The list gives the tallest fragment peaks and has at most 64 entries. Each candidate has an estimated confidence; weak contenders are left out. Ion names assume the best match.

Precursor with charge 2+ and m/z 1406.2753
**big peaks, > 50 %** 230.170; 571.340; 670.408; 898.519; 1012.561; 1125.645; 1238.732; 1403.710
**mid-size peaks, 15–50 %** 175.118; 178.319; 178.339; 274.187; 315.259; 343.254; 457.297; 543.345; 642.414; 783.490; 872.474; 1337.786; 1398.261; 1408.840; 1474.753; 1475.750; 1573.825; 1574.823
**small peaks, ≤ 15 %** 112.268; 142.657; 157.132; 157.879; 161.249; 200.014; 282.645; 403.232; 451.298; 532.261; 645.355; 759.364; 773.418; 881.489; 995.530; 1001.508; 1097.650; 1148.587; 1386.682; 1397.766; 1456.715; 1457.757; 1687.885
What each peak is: y1 +R at 175.12, y2 +V at 274.19, y3 +E at 403.23, y5 +IE at 645.36, y6 +Q at 773.42, y7 +V at 872.47, y9 +FE at 1148.59, y12 +PGT at 1403.71, y13 +A at 1474.75, y14 +V at 1573.83, b1 +(+229.16)-I at 343.25, b2 +N at 457.30, b3 +N at 571.34, b4 +V at 670.41, b5 +I at 783.49, b6 +D at 898.52, b7 +N at 1012.56, b8 +L at 1125.65, b9 +I at 1238.73, b10 +V at 1337.79, b11 +A at 1408.84, y12-NH3 at 1386.68, b6-NH3 at 881.49, b7-NH3 at 995.53, a1 at 315.26, a3 at 543.35, a4 at 642.41, a8 at 1097.65, prec-NH3 2+ at 1397.77, intact tag at 230.17, y13 M+1 at 1475.75, y14 M+1 at 1574.82
Call: (+229.16)-INNVIDNLIVAPGTFEVQIEEVR
Probability correct: 0.99
Share of listed intensity explained: 85%
Backbone bonds with an ion: 18 of 22
Protein match: Interleukin enhancer-binding factor 2 (ILF2, Q12905)
Observed mass: 2810.536 Da

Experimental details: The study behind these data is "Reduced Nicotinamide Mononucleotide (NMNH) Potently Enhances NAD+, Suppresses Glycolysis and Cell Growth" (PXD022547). Origin (species): Homo sapiens. Recorded for this sample: material: cultured cells. Proteins were digested with trypsin. Spectra from Orbitrap Fusion Lumos, fragmentation method HCD.